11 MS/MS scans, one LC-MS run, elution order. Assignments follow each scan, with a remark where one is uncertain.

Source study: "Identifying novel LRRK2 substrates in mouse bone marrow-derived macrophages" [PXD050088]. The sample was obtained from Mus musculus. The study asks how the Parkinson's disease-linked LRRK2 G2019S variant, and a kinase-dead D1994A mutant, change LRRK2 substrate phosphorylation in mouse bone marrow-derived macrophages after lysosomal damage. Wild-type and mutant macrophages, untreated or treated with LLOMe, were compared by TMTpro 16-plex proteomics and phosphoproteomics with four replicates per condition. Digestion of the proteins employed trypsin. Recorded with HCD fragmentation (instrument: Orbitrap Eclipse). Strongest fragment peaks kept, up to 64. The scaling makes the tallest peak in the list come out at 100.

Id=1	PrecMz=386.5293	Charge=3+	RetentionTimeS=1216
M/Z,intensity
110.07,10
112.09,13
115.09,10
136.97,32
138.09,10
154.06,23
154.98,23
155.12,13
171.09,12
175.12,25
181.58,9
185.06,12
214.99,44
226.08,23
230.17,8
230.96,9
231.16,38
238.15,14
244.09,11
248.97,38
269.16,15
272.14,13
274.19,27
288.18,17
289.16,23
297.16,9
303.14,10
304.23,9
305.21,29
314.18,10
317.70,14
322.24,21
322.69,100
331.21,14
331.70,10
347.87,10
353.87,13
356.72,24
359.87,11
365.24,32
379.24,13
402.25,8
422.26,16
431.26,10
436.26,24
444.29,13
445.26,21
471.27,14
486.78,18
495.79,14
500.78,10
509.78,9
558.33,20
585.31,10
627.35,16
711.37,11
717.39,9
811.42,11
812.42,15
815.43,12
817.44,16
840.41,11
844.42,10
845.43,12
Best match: (tmtpro)-RNSGPS(ph)R
Est. probability: 45%
Annotation:
175.12 → y1
231.16 → b1++
288.18 → b2++
331.70 → b3++
558.33 → b2-NH3
322.69 → b3-H2O++
353.87 → parent-H3PO4+++
112.09 → R-NH3 immonium
305.21 → intact tag

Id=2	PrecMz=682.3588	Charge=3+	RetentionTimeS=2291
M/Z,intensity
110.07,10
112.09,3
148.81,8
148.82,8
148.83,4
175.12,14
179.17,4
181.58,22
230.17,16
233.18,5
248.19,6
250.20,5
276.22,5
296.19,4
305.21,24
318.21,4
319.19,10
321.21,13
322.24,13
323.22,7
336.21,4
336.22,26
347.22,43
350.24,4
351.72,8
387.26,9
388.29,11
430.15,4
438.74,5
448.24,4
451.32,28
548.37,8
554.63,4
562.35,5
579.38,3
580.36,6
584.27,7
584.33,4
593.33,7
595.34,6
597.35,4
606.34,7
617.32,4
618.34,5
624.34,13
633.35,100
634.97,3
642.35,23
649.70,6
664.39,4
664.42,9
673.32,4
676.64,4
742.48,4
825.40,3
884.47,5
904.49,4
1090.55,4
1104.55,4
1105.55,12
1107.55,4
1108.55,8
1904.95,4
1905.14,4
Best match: unknown

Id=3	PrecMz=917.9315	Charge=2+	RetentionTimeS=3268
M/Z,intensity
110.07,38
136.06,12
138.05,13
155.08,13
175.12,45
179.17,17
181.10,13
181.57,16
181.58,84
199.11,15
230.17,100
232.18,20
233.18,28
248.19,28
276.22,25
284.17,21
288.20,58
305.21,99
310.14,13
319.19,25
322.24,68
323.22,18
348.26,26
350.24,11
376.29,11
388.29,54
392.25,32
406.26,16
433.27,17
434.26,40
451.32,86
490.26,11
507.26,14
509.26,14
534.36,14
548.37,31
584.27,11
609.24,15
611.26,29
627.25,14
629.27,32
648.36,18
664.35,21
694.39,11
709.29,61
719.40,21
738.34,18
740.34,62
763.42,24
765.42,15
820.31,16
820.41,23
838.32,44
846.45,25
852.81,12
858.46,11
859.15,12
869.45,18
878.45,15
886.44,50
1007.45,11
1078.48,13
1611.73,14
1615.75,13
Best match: none found

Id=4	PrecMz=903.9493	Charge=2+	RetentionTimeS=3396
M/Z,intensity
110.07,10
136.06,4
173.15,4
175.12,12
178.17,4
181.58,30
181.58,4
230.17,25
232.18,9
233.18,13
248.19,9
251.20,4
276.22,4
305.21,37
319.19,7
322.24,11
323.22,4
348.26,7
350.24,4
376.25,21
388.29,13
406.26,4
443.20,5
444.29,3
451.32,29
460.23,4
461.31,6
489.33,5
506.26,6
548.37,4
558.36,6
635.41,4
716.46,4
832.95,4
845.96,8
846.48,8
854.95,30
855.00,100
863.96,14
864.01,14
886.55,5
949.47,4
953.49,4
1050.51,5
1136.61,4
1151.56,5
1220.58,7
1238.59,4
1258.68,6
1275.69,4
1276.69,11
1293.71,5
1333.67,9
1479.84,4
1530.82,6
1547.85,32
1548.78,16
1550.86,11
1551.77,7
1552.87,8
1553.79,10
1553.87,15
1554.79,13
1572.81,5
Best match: (tmtpro)-ALS(ph)TTSTSTINGNR
Est. probability: 99%
Modifications: a TMTpro tag on the N-terminus and phosphorylation on S3
Bonds covered: 7 of 13
Residues the ladder does not order: S6-I10, N11-N13
Annotation:
175.12 → y1
460.23 → y4
949.47 → y9
1050.51 → y10
1151.56 → y11
376.25 → b1
489.33 → b2
443.20 → y4-NH3
1220.58 → y12-H3PO4
1333.67 → y13-H3PO4
558.36 → b3-H3PO4
1136.61 → b9-H3PO4
348.26 → a1
854.95 → parent-H3PO4++
305.21 → intact tag

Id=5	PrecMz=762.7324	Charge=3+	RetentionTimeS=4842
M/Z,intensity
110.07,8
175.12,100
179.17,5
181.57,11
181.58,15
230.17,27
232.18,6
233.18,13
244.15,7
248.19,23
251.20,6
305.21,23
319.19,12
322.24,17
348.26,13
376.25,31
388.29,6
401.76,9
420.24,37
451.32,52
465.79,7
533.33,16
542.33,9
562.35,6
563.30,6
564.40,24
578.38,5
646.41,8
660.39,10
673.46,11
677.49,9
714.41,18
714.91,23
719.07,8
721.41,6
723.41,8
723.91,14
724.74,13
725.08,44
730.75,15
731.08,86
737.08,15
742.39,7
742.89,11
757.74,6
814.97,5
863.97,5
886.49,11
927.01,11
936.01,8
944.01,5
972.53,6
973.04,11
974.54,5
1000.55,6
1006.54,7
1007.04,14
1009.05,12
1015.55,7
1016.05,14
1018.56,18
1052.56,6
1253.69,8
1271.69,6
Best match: unknown

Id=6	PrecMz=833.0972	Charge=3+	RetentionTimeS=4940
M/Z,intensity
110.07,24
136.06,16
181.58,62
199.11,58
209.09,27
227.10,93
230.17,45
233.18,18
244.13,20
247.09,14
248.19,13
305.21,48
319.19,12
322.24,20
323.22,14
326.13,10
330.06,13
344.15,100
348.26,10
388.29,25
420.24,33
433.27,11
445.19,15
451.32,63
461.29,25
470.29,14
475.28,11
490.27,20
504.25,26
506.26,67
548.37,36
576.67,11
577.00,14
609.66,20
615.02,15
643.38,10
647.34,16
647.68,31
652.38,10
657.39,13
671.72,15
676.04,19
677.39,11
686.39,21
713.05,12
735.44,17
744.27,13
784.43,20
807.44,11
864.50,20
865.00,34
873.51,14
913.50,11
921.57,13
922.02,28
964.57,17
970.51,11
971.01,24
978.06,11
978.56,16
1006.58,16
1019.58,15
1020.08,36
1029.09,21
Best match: (ac)-MPQGTDVLGSLTFGMLQMPK(tmtpro)
Est. probability: 40%
Annotation:
451.32 → y1
548.37 → y2
807.44 → y12++
913.50 → y14++
971.01 → y15++
305.21 → intact tag

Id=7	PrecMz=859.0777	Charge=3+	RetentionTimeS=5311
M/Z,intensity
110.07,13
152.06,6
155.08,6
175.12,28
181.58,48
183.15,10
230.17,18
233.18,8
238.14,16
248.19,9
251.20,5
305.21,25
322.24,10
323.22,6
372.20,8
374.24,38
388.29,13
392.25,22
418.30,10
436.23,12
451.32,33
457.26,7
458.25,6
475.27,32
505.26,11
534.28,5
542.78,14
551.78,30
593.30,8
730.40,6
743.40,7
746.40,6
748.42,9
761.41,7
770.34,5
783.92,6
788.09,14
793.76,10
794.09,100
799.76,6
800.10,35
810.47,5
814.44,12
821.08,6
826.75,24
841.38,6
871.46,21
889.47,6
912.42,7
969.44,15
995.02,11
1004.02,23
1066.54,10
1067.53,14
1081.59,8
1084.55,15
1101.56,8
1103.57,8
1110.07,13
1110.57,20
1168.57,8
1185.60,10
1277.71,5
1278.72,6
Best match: (tmtpro)-S(ph)PSGGAAGPLLTPS(ph)QSLDGSRR
Est. probability: 20%
Other possibilities: (tmtpro)-S(ph)PSGGAAGPLLTPSQS(ph)LDGSRR (confidence 20%); (tmtpro)-S(ph)PSGGAAGPLLT(ph)PSQSLDGSRR (confidence 15%); (tmtpro)-SPS(ph)GGAAGPLLTPS(ph)QSLDGSRR (confidence 10%)
Annotation for the first candidate:
175.12 → y1
475.27 → y4
238.14 → y4++
770.34 → b5
841.38 → b6
912.42 → b7
969.44 → b8
457.26 → y4-H2O
458.25 → y4-NH3
1084.55 → y10-H3PO4
542.78 → y10-H3PO4++
1185.60 → y11-H3PO4
593.30 → y11-H3PO4++
743.40 → b6-H3PO4
814.44 → b7-H3PO4
871.46 → b8-H3PO4
1081.59 → b10-H3PO4
305.21 → intact tag

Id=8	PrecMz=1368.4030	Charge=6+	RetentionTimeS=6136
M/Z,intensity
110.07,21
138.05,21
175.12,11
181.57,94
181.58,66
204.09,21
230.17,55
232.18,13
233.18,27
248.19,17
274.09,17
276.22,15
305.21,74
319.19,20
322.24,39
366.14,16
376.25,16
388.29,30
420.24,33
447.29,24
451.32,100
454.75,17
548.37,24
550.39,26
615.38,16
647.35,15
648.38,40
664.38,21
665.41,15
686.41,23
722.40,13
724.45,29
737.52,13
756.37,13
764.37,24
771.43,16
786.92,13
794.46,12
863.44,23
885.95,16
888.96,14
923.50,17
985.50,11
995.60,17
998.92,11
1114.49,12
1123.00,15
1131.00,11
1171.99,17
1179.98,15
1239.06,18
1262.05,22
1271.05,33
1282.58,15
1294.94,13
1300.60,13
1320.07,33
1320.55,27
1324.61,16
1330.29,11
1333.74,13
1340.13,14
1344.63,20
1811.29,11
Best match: no peptide assigned

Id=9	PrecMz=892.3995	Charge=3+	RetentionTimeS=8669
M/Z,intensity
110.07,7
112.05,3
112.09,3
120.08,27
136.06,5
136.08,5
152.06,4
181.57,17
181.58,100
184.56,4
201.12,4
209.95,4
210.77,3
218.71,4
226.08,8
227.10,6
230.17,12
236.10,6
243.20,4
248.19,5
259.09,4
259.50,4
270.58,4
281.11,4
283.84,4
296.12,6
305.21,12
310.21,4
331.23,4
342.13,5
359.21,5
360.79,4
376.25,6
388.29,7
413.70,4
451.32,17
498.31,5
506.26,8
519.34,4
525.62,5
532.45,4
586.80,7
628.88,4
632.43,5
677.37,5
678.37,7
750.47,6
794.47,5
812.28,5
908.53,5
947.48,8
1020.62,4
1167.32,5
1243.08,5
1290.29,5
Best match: no peptide assigned

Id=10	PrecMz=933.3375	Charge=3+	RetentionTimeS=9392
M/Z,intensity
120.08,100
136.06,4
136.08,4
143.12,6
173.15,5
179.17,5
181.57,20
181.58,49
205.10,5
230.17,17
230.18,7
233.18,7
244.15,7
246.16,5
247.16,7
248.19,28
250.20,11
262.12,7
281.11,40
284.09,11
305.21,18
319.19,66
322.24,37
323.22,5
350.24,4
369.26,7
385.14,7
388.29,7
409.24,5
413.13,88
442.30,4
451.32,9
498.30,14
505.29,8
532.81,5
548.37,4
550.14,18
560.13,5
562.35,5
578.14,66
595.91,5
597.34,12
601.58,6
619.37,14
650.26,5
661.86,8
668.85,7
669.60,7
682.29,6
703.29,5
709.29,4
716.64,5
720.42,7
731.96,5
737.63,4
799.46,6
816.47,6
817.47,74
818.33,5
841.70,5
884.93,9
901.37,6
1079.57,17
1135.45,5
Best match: unassigned

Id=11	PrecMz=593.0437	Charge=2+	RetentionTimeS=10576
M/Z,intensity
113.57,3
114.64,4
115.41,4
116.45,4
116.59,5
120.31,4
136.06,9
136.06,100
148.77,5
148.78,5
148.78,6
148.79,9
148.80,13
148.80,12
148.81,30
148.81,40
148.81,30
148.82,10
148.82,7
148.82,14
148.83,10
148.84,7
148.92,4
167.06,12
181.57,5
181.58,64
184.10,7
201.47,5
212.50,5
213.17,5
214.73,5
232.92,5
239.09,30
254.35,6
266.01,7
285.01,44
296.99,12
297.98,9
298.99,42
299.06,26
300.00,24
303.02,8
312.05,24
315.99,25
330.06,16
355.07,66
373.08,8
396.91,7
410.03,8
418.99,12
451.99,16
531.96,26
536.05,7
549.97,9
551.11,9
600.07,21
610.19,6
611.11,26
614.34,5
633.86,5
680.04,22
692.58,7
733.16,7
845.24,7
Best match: unassigned